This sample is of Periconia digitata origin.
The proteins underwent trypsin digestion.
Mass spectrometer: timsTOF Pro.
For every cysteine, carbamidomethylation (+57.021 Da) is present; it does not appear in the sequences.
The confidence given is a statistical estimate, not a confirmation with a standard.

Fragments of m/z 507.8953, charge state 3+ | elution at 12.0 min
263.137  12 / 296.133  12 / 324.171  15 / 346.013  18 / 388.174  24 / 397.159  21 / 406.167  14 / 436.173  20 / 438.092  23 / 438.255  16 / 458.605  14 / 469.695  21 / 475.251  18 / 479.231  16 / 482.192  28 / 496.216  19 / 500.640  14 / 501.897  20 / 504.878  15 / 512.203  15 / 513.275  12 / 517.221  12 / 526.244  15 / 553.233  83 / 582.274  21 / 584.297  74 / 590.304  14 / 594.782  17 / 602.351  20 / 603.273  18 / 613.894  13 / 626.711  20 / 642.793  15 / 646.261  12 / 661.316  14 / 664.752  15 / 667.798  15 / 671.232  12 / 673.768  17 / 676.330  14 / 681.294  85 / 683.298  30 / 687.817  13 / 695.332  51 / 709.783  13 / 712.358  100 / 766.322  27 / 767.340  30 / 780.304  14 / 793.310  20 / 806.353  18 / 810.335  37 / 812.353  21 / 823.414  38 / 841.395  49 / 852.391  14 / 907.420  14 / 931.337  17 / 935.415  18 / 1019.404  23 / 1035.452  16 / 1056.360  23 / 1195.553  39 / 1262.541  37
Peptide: DSAHAAQEQSVHIE [90%]
Elemental formula: C62H96N20O25
Theoretical neutral mass: 1520.6855 Da
Explained intensity: 40%
Source protein: RNB domain-containing protein (PDIGIT_LOCUS819, A0A9W4U3Q2)
Residues: 1117-1130
Organism: Periconia digitata
Precursor neutral mass: 1520.664 Da
Order taken from the database: D1-A5, S10-I13
Peak assignments:
263.137  12 <?> / 296.133  12 <int. SAH> / 324.171  15 <?> / 346.013  18 <?> / 388.174  24 <?> / 397.159  21 <b8-NH3++> / 406.167  14 <?> / 436.173  20 <?> / 438.092  23 <?> / 438.255  16 <?> / 458.605  14 <?> / 469.695  21 <b9++> / 475.251  18 <?> / 479.231  16 <?> / 482.192  28 <b5> / 496.216  19 <?> / 500.640  14 <?> / 501.897  20 <precursor-H2O+++> / 504.878  15 <?> / 512.203  15 <?> / 513.275  12 <?> / 517.221  12 <?> / 526.244  15 <?> / 553.233  83 <b6> / 582.274  21 <?> / 584.297  74 <y5> / 590.304  14 <?> / 594.782  17 <?> / 602.351  20 <?> / 603.273  18 <?> / 613.894  13 <?> / 626.711  20 <?> / 642.793  15 <?> / 646.261  12 <?> / 661.316  14 <?> / 664.752  15 <?> / 667.798  15 <?> / 671.232  12 <?> / 673.768  17 <?> / 676.330  14 <?> / 681.294  85 <b7> / 683.298  30 <?> / 687.817  13 <b13++> / 695.332  51 <y6-NH3> / 709.783  13 <?> / 712.358  100 <y6> / 766.322  27 <?> / 767.340  30 <?> / 780.304  14 <?> / 793.310  20 <b8-NH3> / 806.353  18 <?> / 810.335  37 <b8> / 812.353  21 <?> / 823.414  38 <?> / 841.395  49 <y7> / 852.391  14 <?> / 907.420  14 <?> / 931.337  17 <?> / 935.415  18 <?> / 1019.404  23 <?> / 1035.452  16 <?> / 1056.360  23 <?> / 1195.553  39 <?> / 1262.541  37 <?>